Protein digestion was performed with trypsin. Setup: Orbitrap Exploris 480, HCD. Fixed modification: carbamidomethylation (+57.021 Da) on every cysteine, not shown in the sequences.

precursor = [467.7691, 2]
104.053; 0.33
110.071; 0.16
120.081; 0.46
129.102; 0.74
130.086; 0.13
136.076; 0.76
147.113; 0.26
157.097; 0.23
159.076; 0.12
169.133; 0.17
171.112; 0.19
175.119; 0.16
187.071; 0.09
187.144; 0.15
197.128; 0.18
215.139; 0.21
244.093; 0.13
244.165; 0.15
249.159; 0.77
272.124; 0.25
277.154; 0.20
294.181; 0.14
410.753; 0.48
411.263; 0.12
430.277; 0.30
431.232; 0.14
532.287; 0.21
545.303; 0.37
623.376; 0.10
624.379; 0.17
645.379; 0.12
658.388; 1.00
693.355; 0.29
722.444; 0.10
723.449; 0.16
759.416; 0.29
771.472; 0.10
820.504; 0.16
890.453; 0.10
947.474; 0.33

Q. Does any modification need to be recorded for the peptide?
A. No, none to report.

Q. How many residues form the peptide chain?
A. The peptide has 8 residues.

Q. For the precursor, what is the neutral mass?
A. The calculation (m/z − 1.00728) × 2 returns 933.524 Da.

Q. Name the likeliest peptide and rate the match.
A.
1. YIIDAAIR: secure, 99%

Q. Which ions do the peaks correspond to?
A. y6 at 658.388; a2 at 249.159; immonium Y at 136.076; y5 at 545.303; y4 at 430.277; b2 at 277.154; y1 at 175.119; y7 at 771.472
Likely co-fragmented peptide: IGVDAGMNLTHFK (3+, m/z 468.24): y1 at 147.113; b2 at 171.112; y2 at 294.181; y4 at 532.287; y6 at 759.416; y7 at 890.453; y8 at 947.474